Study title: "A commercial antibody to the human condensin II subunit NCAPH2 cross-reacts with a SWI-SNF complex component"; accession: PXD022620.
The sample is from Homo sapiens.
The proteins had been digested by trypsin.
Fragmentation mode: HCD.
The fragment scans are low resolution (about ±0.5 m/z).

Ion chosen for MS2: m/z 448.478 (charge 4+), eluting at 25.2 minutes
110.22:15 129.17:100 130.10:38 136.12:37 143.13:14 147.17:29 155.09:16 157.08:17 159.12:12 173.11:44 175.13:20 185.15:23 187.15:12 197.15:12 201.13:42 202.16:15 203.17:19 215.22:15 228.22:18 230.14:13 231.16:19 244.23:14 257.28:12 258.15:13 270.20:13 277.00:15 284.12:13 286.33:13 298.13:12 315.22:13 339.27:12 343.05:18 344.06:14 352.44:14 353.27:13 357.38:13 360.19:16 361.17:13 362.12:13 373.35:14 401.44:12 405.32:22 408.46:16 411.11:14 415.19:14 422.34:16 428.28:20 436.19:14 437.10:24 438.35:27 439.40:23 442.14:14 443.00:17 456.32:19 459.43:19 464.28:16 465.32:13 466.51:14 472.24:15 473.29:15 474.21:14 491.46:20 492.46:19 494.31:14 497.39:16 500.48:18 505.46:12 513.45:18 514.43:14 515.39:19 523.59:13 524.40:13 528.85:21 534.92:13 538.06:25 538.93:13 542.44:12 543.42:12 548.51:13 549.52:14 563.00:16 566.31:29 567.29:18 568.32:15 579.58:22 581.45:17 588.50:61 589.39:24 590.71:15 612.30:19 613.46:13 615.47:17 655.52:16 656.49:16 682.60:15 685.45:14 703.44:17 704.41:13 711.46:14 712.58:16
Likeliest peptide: AELNSTTEELHKYQK [high, 99%]
Mods: none
Explained intensity: 27%
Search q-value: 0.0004
Protein match: Kinesin-like protein KIF20A (KIF20A, O95235)
Taxon: Homo sapiens
Precursor neutral mass: 1789.883 Da
Peak annotations:
  110.22 imm H
  129.17 y1-H2O
  136.12 imm Y
  147.17 y1
  173.11 a2
  201.13 b2
  428.28 b4
  438.35 y3
  515.39 b5
  538.06 y8++
  566.31 y4
  588.50 y9++
  682.60 y11++
  685.45 y5-H2O
  703.44 y5